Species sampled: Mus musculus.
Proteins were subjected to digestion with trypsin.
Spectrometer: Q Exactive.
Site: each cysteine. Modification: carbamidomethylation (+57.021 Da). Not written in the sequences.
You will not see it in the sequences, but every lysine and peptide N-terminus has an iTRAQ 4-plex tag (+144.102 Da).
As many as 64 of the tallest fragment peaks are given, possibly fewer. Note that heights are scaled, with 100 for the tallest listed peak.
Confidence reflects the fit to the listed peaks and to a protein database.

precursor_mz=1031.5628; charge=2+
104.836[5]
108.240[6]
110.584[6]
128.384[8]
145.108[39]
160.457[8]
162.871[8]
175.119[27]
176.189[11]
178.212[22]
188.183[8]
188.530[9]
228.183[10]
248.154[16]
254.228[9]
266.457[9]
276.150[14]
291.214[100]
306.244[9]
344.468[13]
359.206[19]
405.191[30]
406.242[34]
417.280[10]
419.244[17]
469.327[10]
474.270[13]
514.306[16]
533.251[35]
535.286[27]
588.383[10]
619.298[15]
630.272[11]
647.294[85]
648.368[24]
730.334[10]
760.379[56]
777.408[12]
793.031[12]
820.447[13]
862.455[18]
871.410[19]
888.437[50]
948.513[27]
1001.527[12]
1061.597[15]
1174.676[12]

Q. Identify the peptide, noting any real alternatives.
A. MEQNLQLLGATAIEDK (very high, 99%)

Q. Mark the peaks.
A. 145.11: tag ion, 248.15: a1, 276.15: b1, 291.21: y1, 405.19: b2, 406.24: y2, 533.25: b3, 535.29: y3, 619.30: a4, 630.27: b4-NH3, 647.29: b4, 648.37: y4, 760.38: b5, 820.45: y6, 871.41: b6-NH3, 888.44: b6, 948.51: y8, 1001.53: b7, 1061.60: y9, 1174.68: y10

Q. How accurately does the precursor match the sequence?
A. Compared with the calculated m/z (1031.5583), the error amounts to +4.4 ppm.

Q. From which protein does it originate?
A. Phospholipid-transporting ATPase IK (Atp8b3, Q6UQ17), residues 643 to 658.